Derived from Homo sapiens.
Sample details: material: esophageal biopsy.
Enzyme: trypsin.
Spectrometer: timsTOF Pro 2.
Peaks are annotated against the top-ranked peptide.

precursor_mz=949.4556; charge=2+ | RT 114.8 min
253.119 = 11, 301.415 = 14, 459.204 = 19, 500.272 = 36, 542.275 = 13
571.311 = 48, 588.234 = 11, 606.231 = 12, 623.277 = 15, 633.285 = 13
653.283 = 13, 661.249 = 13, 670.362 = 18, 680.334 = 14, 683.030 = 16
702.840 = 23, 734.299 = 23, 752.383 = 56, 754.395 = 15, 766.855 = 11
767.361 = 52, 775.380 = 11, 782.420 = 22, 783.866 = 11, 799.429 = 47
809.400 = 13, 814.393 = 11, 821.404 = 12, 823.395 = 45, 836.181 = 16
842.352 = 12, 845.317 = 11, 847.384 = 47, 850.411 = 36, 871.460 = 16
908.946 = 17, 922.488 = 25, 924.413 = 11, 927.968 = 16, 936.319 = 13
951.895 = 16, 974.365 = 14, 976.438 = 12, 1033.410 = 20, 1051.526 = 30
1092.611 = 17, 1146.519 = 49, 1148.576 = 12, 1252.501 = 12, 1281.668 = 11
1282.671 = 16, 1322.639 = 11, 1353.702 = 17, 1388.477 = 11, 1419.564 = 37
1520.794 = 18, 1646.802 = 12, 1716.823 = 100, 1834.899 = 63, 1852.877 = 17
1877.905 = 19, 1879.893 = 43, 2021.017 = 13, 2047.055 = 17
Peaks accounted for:
y2 +AY 253.119
y6 752.383
y8 +GL 922.488
y9 +E 1051.526
b4 459.204
b6 +M(ox)Q 734.299
b7 +I 847.384
b8 +E 976.438
b10 +GL 1146.519
b13 2+ +KEE 766.855
b14 2+ +L 823.395
b15 +A 1716.823
b5-H2O 588.234
b14-H2O 2+ 814.393
b15-NH3 2+ 850.411
LKEE internal 500.272
Rank 1: TDLEM(ox)QIEGLKEELAY - confident
Modified residues: oxidation on M5; Elemental formula: C82H132N18O31S; Calculated mass: 1896.9027 Da; Cleavages seen: 8 of 15; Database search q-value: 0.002; Order taken from the database: T1-E4, M5-Q6, G9-L10, K11-E13